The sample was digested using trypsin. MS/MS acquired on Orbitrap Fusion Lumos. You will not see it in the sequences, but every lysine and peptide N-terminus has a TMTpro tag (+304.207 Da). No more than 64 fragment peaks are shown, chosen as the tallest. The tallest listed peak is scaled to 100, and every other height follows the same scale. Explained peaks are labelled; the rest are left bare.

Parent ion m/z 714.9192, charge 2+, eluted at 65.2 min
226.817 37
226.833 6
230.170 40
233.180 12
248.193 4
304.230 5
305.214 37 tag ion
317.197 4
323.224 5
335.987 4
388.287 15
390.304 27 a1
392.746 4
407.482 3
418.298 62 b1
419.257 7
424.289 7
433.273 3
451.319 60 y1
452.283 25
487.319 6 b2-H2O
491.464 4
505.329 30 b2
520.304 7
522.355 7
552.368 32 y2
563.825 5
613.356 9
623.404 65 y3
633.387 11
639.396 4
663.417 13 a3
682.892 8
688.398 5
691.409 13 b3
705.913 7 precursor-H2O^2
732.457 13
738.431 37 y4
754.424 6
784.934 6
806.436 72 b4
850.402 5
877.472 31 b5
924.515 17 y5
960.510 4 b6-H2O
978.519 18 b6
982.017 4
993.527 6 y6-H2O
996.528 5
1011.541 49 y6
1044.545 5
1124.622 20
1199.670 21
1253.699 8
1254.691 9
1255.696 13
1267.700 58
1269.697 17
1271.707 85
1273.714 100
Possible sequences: {"LSWDATK": 0.99}
Elemental formula: C53[13C]14H107N11[15N]4O18
Theoretical neutral mass: 1427.8270 Da
Precursor mass error: -2.2 ppm
Share of listed intensity explained: 49%
Bond coverage: 6 of 6
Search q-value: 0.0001